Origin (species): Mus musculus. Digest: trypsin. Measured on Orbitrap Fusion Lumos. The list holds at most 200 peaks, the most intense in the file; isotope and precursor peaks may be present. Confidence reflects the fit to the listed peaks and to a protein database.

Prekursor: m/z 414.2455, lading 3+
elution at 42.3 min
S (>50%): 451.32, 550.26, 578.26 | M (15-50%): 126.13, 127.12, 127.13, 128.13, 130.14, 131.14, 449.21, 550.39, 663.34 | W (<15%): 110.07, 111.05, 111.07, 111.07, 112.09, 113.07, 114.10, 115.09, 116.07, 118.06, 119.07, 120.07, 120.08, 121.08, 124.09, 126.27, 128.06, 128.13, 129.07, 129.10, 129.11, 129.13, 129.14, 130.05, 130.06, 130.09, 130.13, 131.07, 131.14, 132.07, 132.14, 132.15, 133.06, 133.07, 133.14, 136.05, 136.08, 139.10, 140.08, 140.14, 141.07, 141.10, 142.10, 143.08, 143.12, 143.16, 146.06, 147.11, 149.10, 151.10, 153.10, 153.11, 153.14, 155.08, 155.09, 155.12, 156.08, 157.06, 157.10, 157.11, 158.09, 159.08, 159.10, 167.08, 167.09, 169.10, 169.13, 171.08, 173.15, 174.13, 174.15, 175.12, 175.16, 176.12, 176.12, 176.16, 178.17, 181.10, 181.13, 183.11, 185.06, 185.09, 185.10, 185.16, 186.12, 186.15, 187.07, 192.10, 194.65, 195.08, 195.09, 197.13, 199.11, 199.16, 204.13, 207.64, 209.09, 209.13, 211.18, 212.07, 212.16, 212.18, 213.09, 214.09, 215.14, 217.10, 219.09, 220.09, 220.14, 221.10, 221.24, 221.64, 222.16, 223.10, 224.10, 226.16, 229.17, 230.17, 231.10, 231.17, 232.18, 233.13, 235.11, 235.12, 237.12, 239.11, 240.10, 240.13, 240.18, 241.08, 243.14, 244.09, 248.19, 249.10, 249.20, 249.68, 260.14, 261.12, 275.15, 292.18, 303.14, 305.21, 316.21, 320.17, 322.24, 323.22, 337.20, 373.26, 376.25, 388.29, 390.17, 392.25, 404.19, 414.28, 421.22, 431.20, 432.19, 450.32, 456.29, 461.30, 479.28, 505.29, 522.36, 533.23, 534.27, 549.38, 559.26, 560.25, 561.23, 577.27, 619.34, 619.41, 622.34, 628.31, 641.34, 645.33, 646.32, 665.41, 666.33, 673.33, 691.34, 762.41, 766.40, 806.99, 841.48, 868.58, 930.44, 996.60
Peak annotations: {"451.32": "y1 +K[+304.2071]", "226.16": "y1++", "550.39": "y2 +V", "320.17": "b2 +RY", "449.21": "b3 +E", "578.26": "b4 +E", "691.34": "b5 +I", "303.14": "b2-NH3", "431.20": "b3-H2O", "432.19": "b3-NH3", "560.25": "b4-H2O", "561.23": "b4-NH3", "673.33": "b5-H2O", "292.18": "a2", "421.22": "a3", "550.26": "a4", "663.34": "a5", "112.09": "R-NH3 immonium", "129.11": "R immonium", "136.08": "Y immonium", "305.21": "tag ion", "126.13": "tag reporter", "127.12": "tag reporter", "127.13": "tag reporter", "128.13": "tag reporter", "128.13": "tag reporter", "129.13": "tag reporter", "129.14": "tag reporter", "130.13": "tag reporter", "130.14": "tag reporter", "131.14": "tag reporter", "131.14": "tag reporter", "132.14": "tag reporter", "132.15": "tag reporter", "133.14": "tag reporter"}
Proposed sequence: RYEEIVK[+304.2071]
Estimated confidence: 99%
PTMs: a TMTpro tag on K7
Matched intensity: 81%
Cleavages seen: 5 of 6
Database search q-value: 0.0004
Protein: Elongation factor 1-alpha 1 (Eef1a1, P10126)
Stretches of unproven order: R1-Y2